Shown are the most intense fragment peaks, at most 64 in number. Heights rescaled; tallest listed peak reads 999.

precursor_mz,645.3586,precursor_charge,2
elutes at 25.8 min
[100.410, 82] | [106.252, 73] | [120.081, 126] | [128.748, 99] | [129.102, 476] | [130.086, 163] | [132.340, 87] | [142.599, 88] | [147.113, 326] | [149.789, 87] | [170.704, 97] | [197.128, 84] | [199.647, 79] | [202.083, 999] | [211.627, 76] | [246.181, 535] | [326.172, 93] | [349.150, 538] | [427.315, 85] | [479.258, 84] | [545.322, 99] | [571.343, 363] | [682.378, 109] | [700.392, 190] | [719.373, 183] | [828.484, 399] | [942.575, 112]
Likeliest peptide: SNFLKEPVEVK (prob. 0.99)
Modifications: none
Formula: C59H96N14O18
Theoretical neutral mass: 1288.7027 Da
Precursor error: -0.0 ppm
Explained intensity: 80%
Cleavages seen: 7 of 10
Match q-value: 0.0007
Organism: Clostridioides difficile
Measured neutral mass: 1288.703 Da
Stretches of unproven order: S1-N2, P7-E9
Annotated peaks: 120.081 is imm. F; 129.102 is y1-H2O+; 130.086 is y1-NH3+; 147.113 is y1+; 197.128 is int(PV); 202.083 is b2+; 246.181 is y2+; 326.172 is int(EPV); 349.150 is b3+; 571.343 is y5+; 682.378 is y6-H2O+; 700.392 is y6+; 719.373 is b6+; 828.484 is y7+

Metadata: The sample was prepared from Clostridioides difficile 630. Experimental condition: strain: 630Δerm; genotype: wild type; material: cells; medium: brain heart infusion; treatment: none (control, before nisin); time: 0 min; extract: membrane fraction; method: Q Exactive, top10 DDA. The protein sample was treated with trypsin for digestion. Ions fragmented via HCD.